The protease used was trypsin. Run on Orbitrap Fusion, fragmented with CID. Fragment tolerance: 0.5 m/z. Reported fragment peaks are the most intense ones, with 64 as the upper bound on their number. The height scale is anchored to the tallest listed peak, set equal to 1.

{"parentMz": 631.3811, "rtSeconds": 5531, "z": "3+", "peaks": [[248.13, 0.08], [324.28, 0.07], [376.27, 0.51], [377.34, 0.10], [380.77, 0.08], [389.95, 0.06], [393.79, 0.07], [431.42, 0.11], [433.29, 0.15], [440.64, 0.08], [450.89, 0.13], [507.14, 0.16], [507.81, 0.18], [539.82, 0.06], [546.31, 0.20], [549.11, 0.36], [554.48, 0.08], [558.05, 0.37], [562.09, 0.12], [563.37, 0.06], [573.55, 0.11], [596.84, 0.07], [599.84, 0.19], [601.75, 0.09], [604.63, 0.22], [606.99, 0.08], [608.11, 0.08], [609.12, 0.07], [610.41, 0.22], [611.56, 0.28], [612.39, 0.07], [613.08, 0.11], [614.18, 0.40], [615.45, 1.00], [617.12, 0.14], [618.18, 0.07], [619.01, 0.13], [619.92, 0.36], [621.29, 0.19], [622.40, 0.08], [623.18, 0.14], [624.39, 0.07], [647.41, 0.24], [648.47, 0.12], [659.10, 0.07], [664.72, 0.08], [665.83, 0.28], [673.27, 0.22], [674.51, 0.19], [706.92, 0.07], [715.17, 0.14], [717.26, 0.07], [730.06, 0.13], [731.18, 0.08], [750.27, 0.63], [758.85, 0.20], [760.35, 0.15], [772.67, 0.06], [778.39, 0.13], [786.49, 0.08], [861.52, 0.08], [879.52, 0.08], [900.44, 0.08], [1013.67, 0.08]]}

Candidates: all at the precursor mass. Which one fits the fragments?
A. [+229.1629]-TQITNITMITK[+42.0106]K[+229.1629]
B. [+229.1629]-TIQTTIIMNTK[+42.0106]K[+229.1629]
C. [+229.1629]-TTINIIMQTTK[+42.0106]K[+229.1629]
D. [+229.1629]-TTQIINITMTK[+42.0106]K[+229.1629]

D
Match counts for b and y ions: 11 for A, 8 for B, 10 for C and 15 for D.

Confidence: 99%
Ions assigned: 324.28 y3²⁺ | 376.27 y1 | 377.34 y1 M+1 | 389.95 y4²⁺ | 450.89 b6²⁺ | 507.81 b7²⁺ | 546.31 y2 | 549.11 b8-H2O²⁺ | 558.05 b8²⁺ | 610.41 y8²⁺ | 614.18 b9-H2O²⁺ | 623.18 b9²⁺ | 647.41 y3 | 648.47 y3 M+1 | 673.27 b4 | 758.85 b11²⁺ | 760.35 y4-H2O | 778.39 y4 | 786.49 b5 | 861.52 y5-H2O | 879.52 y5 | 900.44 b6 | 1013.67 b7